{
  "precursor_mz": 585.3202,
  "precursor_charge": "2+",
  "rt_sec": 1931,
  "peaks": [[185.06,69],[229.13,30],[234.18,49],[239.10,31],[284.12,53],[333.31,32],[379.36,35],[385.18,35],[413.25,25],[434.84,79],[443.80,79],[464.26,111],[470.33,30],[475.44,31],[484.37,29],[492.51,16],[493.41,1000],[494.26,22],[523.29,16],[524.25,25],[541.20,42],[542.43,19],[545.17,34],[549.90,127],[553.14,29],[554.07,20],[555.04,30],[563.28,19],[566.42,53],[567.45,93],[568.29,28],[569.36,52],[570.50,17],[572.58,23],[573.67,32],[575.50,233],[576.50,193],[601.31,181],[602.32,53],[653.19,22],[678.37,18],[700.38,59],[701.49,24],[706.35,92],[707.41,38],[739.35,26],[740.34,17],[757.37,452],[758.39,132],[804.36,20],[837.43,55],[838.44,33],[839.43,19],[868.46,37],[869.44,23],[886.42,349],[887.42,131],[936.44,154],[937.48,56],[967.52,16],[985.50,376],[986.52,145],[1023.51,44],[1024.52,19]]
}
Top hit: AIVEGVHMVSK
Confidence: 0.99
Mass error: -1.4 ppm | Intensity explained: 77% | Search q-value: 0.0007 | Residues the ladder does not order: none
Fragment ions: 234.18 is y2, 333.31 is y3, 464.26 is y4, 601.31 is y5, 700.38 is y6, 757.37 is y7, 379.36 is y7++, 886.42 is y8, 443.80 is y8++, 985.50 is y9, 493.41 is y9++, 549.90 is y10++, 185.06 is b2, 284.12 is b3, 413.25 is b4, 470.33 is b5, 569.36 is b6, 706.35 is b7, 837.43 is b8, 936.44 is b9, 1023.51 is b10, 739.35 is y7-H2O, 868.46 is y8-H2O, 967.52 is y9-H2O, 385.18 is a4, 570.50 is b6 isotope, 602.32 is y5 isotope, 701.49 is y6 isotope, 707.41 is b7 isotope, 758.39 is y7 isotope, 838.44 is b8 isotope, 887.42 is y8 isotope, 937.48 is b9 isotope, 986.52 is y9 isotope, 1024.52 is b10 isotope

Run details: The protein sample was treated with trypsin for digestion. MS instrument: LTQ Orbitrap Velos | fragmentation: CID. Fragment m/z values are accurate only to about 0.5.